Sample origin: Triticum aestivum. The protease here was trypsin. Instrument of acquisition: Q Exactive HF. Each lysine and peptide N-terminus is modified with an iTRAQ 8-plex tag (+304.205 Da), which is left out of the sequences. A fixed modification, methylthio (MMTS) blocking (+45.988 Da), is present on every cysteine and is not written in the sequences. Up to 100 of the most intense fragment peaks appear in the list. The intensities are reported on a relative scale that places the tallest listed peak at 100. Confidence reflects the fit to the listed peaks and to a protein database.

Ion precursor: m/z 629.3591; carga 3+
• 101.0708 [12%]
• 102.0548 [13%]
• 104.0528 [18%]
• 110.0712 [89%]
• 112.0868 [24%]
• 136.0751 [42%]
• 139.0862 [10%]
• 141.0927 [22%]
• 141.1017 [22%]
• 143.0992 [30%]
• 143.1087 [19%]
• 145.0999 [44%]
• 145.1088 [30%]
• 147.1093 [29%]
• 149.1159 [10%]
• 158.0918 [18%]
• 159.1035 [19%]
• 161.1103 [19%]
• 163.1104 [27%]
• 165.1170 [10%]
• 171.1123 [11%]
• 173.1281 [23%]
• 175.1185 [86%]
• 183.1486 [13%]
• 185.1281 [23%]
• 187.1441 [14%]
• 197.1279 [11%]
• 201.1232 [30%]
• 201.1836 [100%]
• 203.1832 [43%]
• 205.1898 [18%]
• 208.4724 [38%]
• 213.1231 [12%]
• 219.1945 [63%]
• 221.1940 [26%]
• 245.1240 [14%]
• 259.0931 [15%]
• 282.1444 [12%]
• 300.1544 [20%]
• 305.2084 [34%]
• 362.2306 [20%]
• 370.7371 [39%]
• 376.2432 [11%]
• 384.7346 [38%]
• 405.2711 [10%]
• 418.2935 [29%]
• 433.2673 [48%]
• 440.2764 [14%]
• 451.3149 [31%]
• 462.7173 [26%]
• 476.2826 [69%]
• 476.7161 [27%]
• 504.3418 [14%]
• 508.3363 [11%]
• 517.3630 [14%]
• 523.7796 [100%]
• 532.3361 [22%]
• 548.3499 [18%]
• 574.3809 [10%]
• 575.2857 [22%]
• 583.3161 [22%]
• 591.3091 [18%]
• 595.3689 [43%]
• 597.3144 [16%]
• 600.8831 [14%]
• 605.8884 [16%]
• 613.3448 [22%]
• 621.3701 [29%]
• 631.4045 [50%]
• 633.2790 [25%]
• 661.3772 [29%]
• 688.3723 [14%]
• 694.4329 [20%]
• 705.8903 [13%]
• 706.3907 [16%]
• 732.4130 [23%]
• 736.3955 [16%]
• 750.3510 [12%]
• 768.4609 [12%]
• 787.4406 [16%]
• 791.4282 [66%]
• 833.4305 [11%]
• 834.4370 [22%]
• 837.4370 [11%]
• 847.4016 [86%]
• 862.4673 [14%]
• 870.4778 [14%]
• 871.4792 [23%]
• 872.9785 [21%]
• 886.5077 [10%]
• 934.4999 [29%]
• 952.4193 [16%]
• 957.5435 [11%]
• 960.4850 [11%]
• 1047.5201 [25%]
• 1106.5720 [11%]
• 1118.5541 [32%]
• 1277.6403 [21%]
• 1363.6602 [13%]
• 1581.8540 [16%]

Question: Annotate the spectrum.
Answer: 175.1185 -> y1 +R, 476.2826 -> y4 +TLS, 591.3091 -> y5 +D, 613.3448 -> y8++ +AMK, 362.2306 -> b1 +G, 433.2673 -> b2 +A, 532.3361 -> b3 +V, 661.3772 -> b4 +E, 732.4130 -> b5 +A, 705.8903 -> b8++ +MKD, 158.0918 -> y1-NH3, 245.1240 -> y2-NH3, 405.2711 -> a2, 504.3418 -> a3, 102.0548 -> imm(E), 104.0528 -> imm(M), 112.0868 -> imm(R-NH3), 305.2084 -> whole tag, 706.3907 -> b8++ 13C

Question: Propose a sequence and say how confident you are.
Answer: GAVEAMKDTLSR [99%]

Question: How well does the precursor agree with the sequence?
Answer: By calculation the m/z is 629.3590, which means an error of +0.1 ppm.

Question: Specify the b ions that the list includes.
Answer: b1, b2, b3, b4, b5 and b8.

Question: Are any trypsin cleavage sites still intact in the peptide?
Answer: n = 1; after K7.

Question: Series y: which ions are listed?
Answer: y1, y4, y5 and y8.